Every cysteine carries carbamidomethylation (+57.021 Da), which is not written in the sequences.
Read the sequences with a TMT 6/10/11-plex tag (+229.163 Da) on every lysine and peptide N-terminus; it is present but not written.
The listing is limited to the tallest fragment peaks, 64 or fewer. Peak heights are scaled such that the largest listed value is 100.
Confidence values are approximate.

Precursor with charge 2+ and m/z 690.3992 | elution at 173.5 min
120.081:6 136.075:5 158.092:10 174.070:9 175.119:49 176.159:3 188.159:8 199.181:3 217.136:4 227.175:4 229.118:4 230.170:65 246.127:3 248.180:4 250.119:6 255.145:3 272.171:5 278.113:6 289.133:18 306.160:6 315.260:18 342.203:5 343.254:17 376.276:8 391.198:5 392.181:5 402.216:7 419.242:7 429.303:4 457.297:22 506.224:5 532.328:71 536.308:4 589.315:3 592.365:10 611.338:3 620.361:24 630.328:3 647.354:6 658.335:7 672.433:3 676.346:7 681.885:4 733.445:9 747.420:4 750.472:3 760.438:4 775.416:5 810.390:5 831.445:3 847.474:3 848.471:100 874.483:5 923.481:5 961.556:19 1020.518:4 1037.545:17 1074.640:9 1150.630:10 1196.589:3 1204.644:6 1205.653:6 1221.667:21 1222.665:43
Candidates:
1. LNYLDILMR (confidence 0.99)
Modified residues: only the fixed ones; Formula: C60[13C]4H107N14[15N]O16S; Theoretical neutral mass: 1378.7845 Da; Share of listed intensity explained: 74%; Backbone bonds with an ion: 8 of 8; Source protein: Integrin alpha-6 (ITGA6, P23229); Neutral mass: 1378.784 Da; Stretches of unproven order: none
Peak identities:
120.081 6 none
136.075 5 immonium Y
158.092 10 y1-NH3
174.070 9 none
175.119 49 y1
176.159 3 none
188.159 8 none
199.181 3 int IL-CO
217.136 4 none
227.175 4 int IL
229.118 4 int LD
230.170 65 intact tag
246.127 3 none
248.180 4 none
250.119 6 int NY-CO
255.145 3 none
272.171 5 none
278.113 6 int NY
289.133 18 y2-NH3
306.160 6 y2
315.260 18 a1
342.203 5 int LDI
343.254 17 b1
376.276 8 none
391.198 5 int NYL
392.181 5 int YLD
402.216 7 y3-NH3
419.242 7 y3
429.303 4 a2
457.297 22 b2
506.224 5 int NYLD
532.328 71 y4
536.308 4 none
589.315 3 none
592.365 10 a3
611.338 3 none
620.361 24 b3
630.328 3 y5-NH3
647.354 6 y5
658.335 7 none
672.433 3 none
676.346 7 none
681.885 4 precursor-NH3^2+
733.445 9 b4
747.420 4 none
750.472 3 none
760.438 4 y6
775.416 5 none
810.390 5 none
831.445 3 b5-NH3
847.474 3 none
848.471 100 b5
874.483 5 none
923.481 5 none
961.556 19 b6
1020.518 4 y8-NH3
1037.545 17 y8
1074.640 9 b7
1150.630 10 none
1196.589 3 none
1204.644 6 none
1205.653 6 none
1221.667 21 none
1222.665 43 none

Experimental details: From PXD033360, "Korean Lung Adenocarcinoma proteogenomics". Sample: Homo sapiens. Sample conditions: material: lung tissue; clinical group: never-smoker lung adenocarcinoma without EGFR or ALK alteration; extract: tryptic peptides, high-pH reversed-phase fraction, global proteome; fraction: 2. Peptides were generated by digestion with trypsin. Tandem mass spectra were obtained on Q Exactive by means of HCD fragmentation.